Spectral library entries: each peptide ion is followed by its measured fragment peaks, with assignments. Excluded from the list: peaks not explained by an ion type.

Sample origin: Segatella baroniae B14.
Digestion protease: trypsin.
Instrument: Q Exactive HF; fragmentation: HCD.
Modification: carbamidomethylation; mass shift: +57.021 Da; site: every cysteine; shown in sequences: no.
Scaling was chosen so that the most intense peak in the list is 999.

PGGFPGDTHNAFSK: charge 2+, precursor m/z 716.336
120.081, int 133 <F immonium>; 127.087, int 50 <a2>; 129.102, int 103 <y1-H2O>; 130.086, int 47 <y1-NH3>; 147.113, int 80 <y1>; 155.081, int 201 <b2>
212.103, int 635 <b3>; 234.145, int 121 <y2>; 331.176, int 999 <a4>; 359.171, int 324 <b4>; 381.212, int 80 <y3>; 428.230, int 52 <a5>
452.250, int 60 <y4>; 456.224, int 42 <b5>; 490.713, int 49 <b10++>; 508.215, int 48 <internal-PGDTH>; 526.232, int 64 <b11++>; 537.253, int 336 <y10++>
566.292, int 113 <y5>; 610.787, int 45 <y11++>; 622.257, int 82 <internal-PGDTHN>; 628.272, int 55 <b7>; 703.351, int 63 <y6>; 804.399, int 146 <y7>
976.448, int 126 <y9>; 1055.489, int 97 <y10-H2O>; 1056.477, int 102 <y10-NH3>; 1073.499, int 936 <y10>; 1334.610, int 63 <y13>
Probability correct: 0.99

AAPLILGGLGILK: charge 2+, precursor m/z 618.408
86.097, int 999 <L/I immonium>; 115.087, int 90 <a2>; 129.102, int 251 <y1-H2O>; 130.087, int 135 <y1-NH3>; 147.113, int 202 <y1>; 171.114, int 80 <internal-LG>
183.149, int 472 <internal-PL-CO>; 211.144, int 771 <internal-PL>; 228.136, int 70 <internal-LGG>; 240.133, int 203 <b3>; 260.198, int 146 <y2>; 282.182, int 81 <internal-APL>
324.227, int 328 <internal-PLI>; 353.219, int 182 <b4>; 430.301, int 100 <y4>; 466.303, int 134 <b5>; 547.374, int 214 <y11++>; 600.403, int 581 <y6>
657.430, int 663 <y7>; 770.513, int 813 <y8>; 883.597, int 699 <y9>; 996.677, int 176 <y10>; 1093.728, int 97 <y11>
Probability correct: 0.99